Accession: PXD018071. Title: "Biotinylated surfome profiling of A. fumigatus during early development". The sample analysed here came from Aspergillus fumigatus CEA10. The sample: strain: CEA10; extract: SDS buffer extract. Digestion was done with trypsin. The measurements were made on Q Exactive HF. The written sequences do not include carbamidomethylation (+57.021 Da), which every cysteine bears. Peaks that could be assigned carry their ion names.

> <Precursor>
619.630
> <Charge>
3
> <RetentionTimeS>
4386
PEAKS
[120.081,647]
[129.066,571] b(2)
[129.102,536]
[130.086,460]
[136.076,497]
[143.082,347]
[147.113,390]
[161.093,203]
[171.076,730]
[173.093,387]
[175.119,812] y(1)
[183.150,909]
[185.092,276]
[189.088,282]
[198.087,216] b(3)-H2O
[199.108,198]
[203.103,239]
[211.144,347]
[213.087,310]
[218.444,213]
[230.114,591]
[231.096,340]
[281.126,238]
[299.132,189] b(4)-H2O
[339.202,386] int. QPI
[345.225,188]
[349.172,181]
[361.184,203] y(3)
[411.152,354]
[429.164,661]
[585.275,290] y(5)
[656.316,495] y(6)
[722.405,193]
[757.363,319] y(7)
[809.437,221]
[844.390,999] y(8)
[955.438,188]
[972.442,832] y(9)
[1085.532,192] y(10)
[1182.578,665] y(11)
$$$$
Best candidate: GASTETQPIQSTASHGER, 0.99
Modifications: none
Calculated mass: 1855.8660 Da
Bond coverage: 10 of 17
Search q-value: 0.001
Observed mass: 1855.868 Da
Residues whose order the peaks leave open: G1-A2, S3-Q7, S14-H15, G16-E17